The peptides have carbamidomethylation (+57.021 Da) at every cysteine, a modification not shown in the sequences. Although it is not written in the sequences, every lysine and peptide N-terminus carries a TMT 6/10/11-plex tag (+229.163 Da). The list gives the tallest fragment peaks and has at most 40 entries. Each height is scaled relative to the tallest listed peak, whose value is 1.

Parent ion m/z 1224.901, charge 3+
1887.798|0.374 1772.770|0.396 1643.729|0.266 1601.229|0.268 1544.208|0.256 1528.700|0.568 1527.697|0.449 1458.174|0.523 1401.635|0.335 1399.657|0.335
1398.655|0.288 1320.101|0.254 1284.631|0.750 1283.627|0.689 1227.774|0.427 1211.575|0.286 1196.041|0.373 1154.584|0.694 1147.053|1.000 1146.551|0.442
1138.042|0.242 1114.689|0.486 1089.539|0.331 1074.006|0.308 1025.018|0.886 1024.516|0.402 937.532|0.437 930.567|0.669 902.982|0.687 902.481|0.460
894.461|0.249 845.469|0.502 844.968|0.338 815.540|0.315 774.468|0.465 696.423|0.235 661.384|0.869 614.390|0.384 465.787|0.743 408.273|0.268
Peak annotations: [(408.27, "b3^2"), (465.79, "b4^2"), (614.39, "b7^2"), (661.38, "y4"), (774.47, "y5"), (815.54, "b3"), (844.97, "b11-H3PO4^2"), (845.47, "b11-H3PO4^2 M+1"), (902.48, "b12-H3PO4^2"), (902.98, "b12-H3PO4^2 M+1"), (930.57, "b4"), (937.53, "y6"), (1024.52, "b14-H3PO4^2"), (1025.02, "b14-H3PO4^2 M+1"), (1114.69, "b6"), (1146.55, "b16-H3PO4^2"), (1147.05, "b16-H3PO4^2 M+1"), (1154.58, "y8"), (1227.77, "b7"), (1283.63, "y9"), (1284.63, "y9 M+1"), (1398.66, "y10"), (1399.66, "y10 M+1"), (1527.70, "y11"), (1528.70, "y11 M+1")]
Best candidate: LKDDALLYS(ph)NDDEDEDEGCYLGNNK
Confidence in the match: confident
Mods: phosphorylation on S9 | Monoisotopic mass: 3671.6795 Da | Share of listed intensity explained: 74% | Taxon: Plasmodium falciparum

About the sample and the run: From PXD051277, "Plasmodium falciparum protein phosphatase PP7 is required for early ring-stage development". The sample derives from Plasmodium falciparum 3D7. Sample details: strain: 3D7 DiCre PP7-HA:loxP; material: schizonts (saponin-lysed parasite pellet); medium: RPMI 1640 with Albumax II in human erythrocytes; extract: SMOAC phosphopeptide enrichment, basic reversed-phase fractionation; tmt channels: vehicle (DMSO) vs rapamycin-induced PP7 disruption, 5 each; fraction: fraction 4. Cleavage enzyme: trypsin. Recorded with CID fragmentation (instrument: Orbitrap Eclipse).